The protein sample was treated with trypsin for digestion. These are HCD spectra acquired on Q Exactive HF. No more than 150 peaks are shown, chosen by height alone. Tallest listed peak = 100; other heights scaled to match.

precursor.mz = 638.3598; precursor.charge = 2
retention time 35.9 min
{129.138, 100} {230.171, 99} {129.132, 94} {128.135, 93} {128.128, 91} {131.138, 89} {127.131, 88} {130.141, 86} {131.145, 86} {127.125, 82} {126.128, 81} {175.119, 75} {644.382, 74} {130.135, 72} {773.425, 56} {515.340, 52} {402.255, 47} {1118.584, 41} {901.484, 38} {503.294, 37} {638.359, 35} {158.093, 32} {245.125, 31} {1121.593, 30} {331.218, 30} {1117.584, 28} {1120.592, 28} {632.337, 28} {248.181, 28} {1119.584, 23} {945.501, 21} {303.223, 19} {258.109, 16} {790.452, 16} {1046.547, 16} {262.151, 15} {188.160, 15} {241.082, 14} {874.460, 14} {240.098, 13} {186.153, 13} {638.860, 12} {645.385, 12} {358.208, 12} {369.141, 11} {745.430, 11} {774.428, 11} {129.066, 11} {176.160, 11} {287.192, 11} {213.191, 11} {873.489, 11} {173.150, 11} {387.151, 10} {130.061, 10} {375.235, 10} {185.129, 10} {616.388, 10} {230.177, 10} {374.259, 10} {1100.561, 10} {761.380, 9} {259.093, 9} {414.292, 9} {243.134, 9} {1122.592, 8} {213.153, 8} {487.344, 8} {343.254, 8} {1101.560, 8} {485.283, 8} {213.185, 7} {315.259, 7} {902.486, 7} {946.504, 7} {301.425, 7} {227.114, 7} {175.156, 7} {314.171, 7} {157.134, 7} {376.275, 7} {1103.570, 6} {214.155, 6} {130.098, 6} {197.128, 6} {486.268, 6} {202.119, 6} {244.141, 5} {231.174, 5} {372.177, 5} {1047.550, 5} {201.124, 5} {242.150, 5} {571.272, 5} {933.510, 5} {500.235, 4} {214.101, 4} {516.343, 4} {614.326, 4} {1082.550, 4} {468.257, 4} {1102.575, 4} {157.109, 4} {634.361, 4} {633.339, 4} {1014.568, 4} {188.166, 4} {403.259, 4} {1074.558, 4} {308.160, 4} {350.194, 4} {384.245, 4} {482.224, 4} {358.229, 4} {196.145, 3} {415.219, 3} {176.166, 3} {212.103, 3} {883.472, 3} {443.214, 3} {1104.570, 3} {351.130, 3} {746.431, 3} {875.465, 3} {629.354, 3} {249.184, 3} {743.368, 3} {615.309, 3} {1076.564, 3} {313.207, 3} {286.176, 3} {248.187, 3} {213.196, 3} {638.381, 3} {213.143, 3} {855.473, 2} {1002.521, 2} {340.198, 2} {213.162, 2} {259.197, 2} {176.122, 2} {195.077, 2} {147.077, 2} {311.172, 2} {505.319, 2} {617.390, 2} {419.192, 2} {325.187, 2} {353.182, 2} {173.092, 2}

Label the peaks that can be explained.
- 175.119: y1 +R
- 262.151: y2 +S
- 375.235: y3 +L
- 503.294: y4 +Q
- 632.337: y5 +E
- 761.380: y6 +E
- 874.460: y7 +L
- 945.501: y8 +A
- 331.218: b1 +[TMT6plex]-T
- 402.255: b2 +A
- 515.340: b3 +L
- 644.382: b4 +E
- 773.425: b5 +E
- 901.484: b6 +Q
- 1014.568: b7 +L
- 157.109: y1-H2O
- 158.093: y1-NH3
- 244.141: y2-H2O
- 245.125: y2-NH3
- 358.208: y3-NH3
- 485.283: y4-H2O
- 486.268: y4-NH3
- 614.326: y5-H2O
- 615.309: y5-NH3
- 308.160: y5-NH3++
- 743.368: y6-H2O
- 384.245: b2-H2O
- 883.472: b6-H2O
- 303.223: a1
- 374.259: a2
- 487.344: a3
- 616.388: a4
- 745.430: a5
- 873.489: a6
- 629.354: parent-H2O++
- 638.359: parent++
- 157.134: internal-AL-CO
- 185.129: internal-AL
- 201.124: internal-LS
- 214.155: internal-QL-CO
- 240.098: internal-EQ-H2O
- 241.082: internal-EE-H2O
- 242.150: internal-QL
- 243.134: internal-LE
- 258.109: internal-EQ
- 259.093: internal-EE
- 314.171: internal-ALE
- 369.141: internal-EEQ-H2O
- 372.177: internal-LEE
- 387.151: internal-EEQ
- 443.214: internal-ALEE
- 500.235: internal-LEEQ
- 230.171: intact tag
- 126.128: tag reporter
- 127.125: tag reporter
- 127.131: tag reporter
- 128.128: tag reporter
- 128.135: tag reporter
- 129.132: tag reporter
- 129.138: tag reporter
- 130.135: tag reporter
- 130.141: tag reporter
- 131.138: tag reporter
- 131.145: tag reporter
- 176.122: y1 isotope
- 231.174: intact tag isotope
- 403.259: b2 isotope
- 516.343: b3 isotope
- 617.390: a4 isotope
- 633.339: y5 isotope
- 638.860: parent++ isotope
- 645.385: b4 isotope
- 746.431: a5 isotope
- 774.428: b5 isotope
- 875.465: y7 isotope
- 902.486: b6 isotope
- 946.504: y8 isotope

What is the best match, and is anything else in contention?
[TMT6plex]-TALEEQLSR (confidence 99%)

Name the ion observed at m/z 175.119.
What appears at m/z 175.119 is y1, namely the last residue (R), charge 1+.

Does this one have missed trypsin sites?
Missed sites: 0.

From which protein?
Unconventional myosin-XVIIIa (Myo18a, Q9JMH9), residues 1724 to 1732.

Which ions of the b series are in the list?
b1, b2, b3, b4, b5, b6 and b7.